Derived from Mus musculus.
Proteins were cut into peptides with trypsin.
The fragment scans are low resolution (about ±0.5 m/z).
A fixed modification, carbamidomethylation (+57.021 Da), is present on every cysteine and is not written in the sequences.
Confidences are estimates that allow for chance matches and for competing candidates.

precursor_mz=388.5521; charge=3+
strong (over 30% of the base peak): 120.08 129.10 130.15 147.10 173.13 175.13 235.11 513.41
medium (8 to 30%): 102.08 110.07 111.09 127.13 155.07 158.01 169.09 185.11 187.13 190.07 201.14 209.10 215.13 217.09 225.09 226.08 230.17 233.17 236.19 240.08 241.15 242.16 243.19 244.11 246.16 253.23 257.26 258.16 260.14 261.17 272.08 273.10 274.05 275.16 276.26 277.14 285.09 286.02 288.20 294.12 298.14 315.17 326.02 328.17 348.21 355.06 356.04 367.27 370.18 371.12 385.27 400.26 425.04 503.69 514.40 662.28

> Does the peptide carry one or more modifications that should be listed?
No, nothing to report.

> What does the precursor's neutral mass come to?
M = (m/z − 1.00728) × 3 = 1162.634 Da.

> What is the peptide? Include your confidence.
GPLSQAPTPAPK
Estimated probability: 98%

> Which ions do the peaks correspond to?
| m/z | ion |
|---|---|
| 127.13 | a2 |
| 129.10 | y1-H2O |
| 147.10 | y1 |
| 155.07 | b2 |
| 244.11 | y2 |
| 315.17 | y3 |
| 355.06 | b4 |
| 513.41 | y5 |
| 514.40 | y5 iso1 |